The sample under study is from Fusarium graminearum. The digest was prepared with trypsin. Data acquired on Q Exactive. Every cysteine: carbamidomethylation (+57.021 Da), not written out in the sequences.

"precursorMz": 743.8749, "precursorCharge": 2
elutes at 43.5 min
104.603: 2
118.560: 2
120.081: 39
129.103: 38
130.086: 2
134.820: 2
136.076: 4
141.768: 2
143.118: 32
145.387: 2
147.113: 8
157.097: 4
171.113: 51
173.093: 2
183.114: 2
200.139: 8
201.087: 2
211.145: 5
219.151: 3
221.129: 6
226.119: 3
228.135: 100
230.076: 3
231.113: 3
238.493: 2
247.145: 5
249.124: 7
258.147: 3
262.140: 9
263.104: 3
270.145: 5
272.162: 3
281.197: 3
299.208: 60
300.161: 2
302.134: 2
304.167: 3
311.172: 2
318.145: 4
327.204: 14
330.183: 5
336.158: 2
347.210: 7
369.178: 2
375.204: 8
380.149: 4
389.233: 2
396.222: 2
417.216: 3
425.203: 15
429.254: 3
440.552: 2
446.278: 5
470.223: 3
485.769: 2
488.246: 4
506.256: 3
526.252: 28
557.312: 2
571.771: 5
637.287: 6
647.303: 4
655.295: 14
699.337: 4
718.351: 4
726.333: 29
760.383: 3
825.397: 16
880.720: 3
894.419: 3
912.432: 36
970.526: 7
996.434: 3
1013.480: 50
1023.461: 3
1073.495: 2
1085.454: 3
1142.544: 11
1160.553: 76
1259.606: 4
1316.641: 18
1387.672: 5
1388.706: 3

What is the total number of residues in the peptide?
Its length is 14 residues.

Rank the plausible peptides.
VAGVFTSVAETYDK
Certainty: 0.99

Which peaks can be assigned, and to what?
228.14: b3
1160.55: y10
299.21: a4
171.11: b2
1013.48: y9
120.08: imm F
129.10: y1-18
912.43: y8
143.12: a2
726.33: y6
526.25: y4
1316.64: y12
825.40: y7
425.20: y3
327.20: b4
655.30: y5
1142.54: y10-18
262.14: y2
147.11: y1
200.14: a3
375.20: int(AGVF)
249.12: int(FT)
637.29: y5-18
221.13: int(FT-28)
1387.67: y13
571.77: y10-18^2+
247.15: int(VF)
318.15: int(FTS-18)
157.10: int(GV)
136.08: imm Y
380.15: int(TYD)
304.17: int(GVF)
231.11: int(FT-18)
219.15: int(VF-28)
894.42: y8-18
258.15: int(SVA)
557.31: b6-18
302.13: int(AET)
173.09: int(AE-28)
130.09: y1-17
336.16: int(FTS)
201.09: int(AE)

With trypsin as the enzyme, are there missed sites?
The peptide contains none.